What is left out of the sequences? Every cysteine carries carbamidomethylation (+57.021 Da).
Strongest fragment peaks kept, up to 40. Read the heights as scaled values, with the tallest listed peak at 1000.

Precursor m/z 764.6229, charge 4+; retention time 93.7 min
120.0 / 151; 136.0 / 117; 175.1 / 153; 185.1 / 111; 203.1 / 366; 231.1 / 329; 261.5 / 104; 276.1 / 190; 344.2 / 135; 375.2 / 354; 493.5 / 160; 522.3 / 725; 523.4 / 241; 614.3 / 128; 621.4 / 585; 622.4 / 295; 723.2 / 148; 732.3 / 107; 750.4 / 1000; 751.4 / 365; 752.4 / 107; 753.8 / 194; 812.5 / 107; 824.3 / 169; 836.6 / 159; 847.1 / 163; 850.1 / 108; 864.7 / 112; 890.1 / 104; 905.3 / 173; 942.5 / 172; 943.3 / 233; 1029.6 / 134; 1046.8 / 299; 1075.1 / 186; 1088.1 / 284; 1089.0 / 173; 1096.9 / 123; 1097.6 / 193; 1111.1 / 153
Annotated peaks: 175.1: y1 +R, 276.1: y2 +T, 375.2: y3 +V, 522.3: y4 +F, 621.4: y5 +V, 750.4: y6 +E, 850.1: y14^2, 824.3: y20^3, 942.5: y23^3 +LIE, 231.1: b2 +TE, 344.2: b3 +L, 1046.8: b17^2, 1096.9: b18^2 +T, 812.5: b20^3 +IE, 1088.1: b18-H2O^2, 203.1: a2, 120.0: imm(F), 136.0: imm(Y), 523.4: y4 M+1, 622.4: y5 M+1, 751.4: y6 M+1
First choice: TELIEHIYDQDFDRDSNTIEVFVTR (very strong)
Elemental formula: C134H203N35O47
Theoretical neutral mass: 3054.4571 Da
Precursor mass error: +1.8 ppm
Share of listed intensity explained: 69%
Bonds covered: 12 of 24
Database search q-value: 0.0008
Observed mass: 3054.462 Da
Residues whose order the peaks leave open: T1-E2, I4-E5, H6-D11, F12-N17

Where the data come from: Organisms in this study: Rhizobium sp. Leaf68 and Sphingomonas sp. Leaf257. Protein digestion was performed with trypsin. Recorded with HCD fragmentation (instrument: Orbitrap Fusion). Low-resolution MS/MS; allow 0.5 m/z on fragment masses.